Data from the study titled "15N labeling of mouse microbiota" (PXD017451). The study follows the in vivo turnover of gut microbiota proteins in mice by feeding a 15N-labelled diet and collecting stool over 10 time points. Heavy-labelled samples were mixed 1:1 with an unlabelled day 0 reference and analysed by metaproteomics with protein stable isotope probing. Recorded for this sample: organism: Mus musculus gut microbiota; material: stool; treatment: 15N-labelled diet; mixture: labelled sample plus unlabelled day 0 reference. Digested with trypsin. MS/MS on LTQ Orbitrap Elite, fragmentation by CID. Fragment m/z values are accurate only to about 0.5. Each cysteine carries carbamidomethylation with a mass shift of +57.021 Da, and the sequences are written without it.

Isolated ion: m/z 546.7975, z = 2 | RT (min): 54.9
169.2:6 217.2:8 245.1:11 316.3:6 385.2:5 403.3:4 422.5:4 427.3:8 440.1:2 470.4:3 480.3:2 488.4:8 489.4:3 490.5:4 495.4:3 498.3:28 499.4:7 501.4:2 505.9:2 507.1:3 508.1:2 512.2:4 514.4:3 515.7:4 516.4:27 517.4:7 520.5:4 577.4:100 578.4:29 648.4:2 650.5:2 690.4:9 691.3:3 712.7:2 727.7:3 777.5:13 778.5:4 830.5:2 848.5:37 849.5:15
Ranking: {"LMASIPFASR": 0.99}
Mods: none; Elemental formula: C49H81N13O13S; Backbone bonds with an ion: 6 of 9; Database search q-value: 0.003; Observed mass: 1091.580 Da; Order not shown by the fragments: F7-R10
Peaks accounted for: 577.4: y(5), 848.5: y(8), 578.4: y(5) iso1, 498.3: b(5)-H2O, 516.4: b(5), 849.5: y(8) iso1, 777.5: y(7), 245.1: b(2), 690.4: y(6), 217.2: a(2), 488.4: a(5), 517.4: b(5) iso1, 499.4: b(5)-H2O iso1, 385.2: b(4)-H2O, 490.5: y(9)++, 778.5: y(7) iso1, 403.3: b(4), 691.3: y(6) iso1, 480.3: y(4), 830.5: y(8)-H2O